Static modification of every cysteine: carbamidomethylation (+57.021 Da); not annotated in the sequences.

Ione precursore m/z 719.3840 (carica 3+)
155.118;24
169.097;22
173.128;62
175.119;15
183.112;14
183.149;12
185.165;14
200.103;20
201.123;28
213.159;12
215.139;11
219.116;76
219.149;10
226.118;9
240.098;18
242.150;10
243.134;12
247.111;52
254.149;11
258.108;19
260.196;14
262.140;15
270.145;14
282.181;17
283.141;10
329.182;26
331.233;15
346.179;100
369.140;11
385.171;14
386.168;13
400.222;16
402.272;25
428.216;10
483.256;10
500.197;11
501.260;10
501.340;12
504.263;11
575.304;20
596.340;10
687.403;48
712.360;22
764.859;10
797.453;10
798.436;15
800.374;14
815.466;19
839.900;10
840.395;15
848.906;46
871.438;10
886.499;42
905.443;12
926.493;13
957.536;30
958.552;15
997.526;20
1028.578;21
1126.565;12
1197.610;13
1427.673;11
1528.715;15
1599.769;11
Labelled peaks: y(2) +LK = 260.196, y(3) +A = 331.233, y(4) +A = 402.272, y(5) +V = 501.340, y(7) +GE = 687.403, y(8) +Q = 815.466, y(9) +A = 886.499, y(10) +A = 957.536, y(11) +A = 1028.578, b(2) +SI = 201.123, b(3) +Q = 329.182, b(4) +A = 400.222, b(5) +T = 501.260, y(8)-18 = 797.453, y(8)-17 = 798.436, b(2)-18 = 183.112, b(5)-18 = 483.256, b(6)-18 = 596.340, a(2) = 173.128, VAA internal = 242.150, QEQ internal = 386.168
Best candidate: SIQATLEQEQAAAQGEVAALK
Estimated confidence: 0.90
Molecular formula: C91H154N26O34; Calculated mass: 2155.1121 Da; Mass error: +8.4 ppm; Share of listed intensity explained: 35%; Backbone bonds with an ion: 13 of 20; Protein match: Uncharacterized protein (PANT1444_LOCUS3422, A0A7S0E4R2); Precursor neutral mass: 2155.130 Da
Further peaks fit a co-eluting peptide: M(ox)VVLPATDDAEATLHALEDK, charge 3, m/z 719.02; its peaks: b(2) = 247.111, y(2) = 262.140, b(3) = 346.179, y(4) = 504.263, y(5) = 575.304, y(6) = 712.360, y(8) = 926.493, y(9) = 997.526, y(11) = 1197.610, y(13) = 1427.673, y(14) = 1528.715

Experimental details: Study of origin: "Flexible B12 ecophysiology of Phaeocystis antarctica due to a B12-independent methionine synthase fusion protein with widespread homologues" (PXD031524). Organism of origin: Phaeocystis antarctica. The digest was prepared with trypsin. Spectra from Q Exactive.